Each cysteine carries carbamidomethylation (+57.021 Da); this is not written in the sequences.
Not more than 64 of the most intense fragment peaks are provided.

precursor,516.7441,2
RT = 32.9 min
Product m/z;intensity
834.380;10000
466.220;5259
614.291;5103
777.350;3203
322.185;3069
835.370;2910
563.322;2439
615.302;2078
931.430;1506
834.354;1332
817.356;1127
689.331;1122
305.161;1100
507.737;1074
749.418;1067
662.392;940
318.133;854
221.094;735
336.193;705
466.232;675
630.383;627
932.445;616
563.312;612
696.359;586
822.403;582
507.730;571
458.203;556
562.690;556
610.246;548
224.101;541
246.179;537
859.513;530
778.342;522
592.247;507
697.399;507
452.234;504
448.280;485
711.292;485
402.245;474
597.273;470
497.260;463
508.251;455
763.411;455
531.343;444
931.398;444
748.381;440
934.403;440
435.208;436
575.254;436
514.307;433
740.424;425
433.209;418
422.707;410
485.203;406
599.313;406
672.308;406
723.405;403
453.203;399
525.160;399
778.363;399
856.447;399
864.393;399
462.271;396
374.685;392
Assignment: TPGYYEFR
Chance of being right: 0.99
PTMs: none | Calculated mass: 1031.4712 Da | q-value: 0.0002 | Protein match: Ketoisovalerate oxidoreductase subunit VorA (NEF87_002289, A0ABY6HU73) | Location: 226-233 | Protein's organism: Candidatus Lokiarchaeum | Neutral mass: 1031.474 Da
Ion assignments:
305.16 → y2-NH3
322.19 → y2
466.22 → y7 2+
507.74 → p-H2O 2+
597.27 → y4-NH3
610.25 → int PGYYE
614.29 → y4
711.29 → b6
777.35 → y5
817.36 → y6-NH3
834.38 → y6
931.43 → y7

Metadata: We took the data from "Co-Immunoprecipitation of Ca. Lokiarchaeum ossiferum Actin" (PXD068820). The sample analysed here came from Candidatus Lokiarchaeum ossiferum. Recorded for this sample: material: formaldehyde-crosslinked cell lysate; treatment: IgG beads (control); extract: immunoprecipitation, on-bead digest. Protease: trypsin. The data come from timsTOF HT.